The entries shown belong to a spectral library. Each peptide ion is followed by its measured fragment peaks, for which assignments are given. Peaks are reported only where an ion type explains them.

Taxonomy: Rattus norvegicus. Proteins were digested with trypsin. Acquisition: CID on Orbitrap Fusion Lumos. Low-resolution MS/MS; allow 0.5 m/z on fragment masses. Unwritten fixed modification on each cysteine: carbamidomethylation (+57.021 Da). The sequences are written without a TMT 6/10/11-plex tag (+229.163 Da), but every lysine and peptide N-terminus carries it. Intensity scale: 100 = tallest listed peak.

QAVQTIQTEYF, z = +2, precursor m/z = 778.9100
329.16,22% y2
528.32,16% b3
559.21,15% y4
656.34,23% b4
687.35,79% y5
757.29,41% b5
769.92,63% precursor-H2O(2+)
870.52,100% b6
901.41,23% y7
998.55,37% b7
1029.46,15% y8
1099.58,15% b8
1228.69,64% b9
How sure: almost certain

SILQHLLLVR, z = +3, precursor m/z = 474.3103
376.04,68% y6(2+)
387.21,20% y3
395.90,19% b5-H2O(2+)
404.77,100% b5(2+)
430.27,23% b2
431.19,7% b2 13C
452.42,33% b6-H2O(2+)
461.39,64% b6(2+)
500.31,81% y4
501.26,14% y4 13C
518.05,37% b7(2+)
543.30,21% b3
574.33,13% b8(2+)
613.39,58% y5
614.32,15% y5 13C
671.37,67% b4
672.35,16% b4 13C
750.48,19% y6
790.42,10% b5-H2O
How sure: almost certain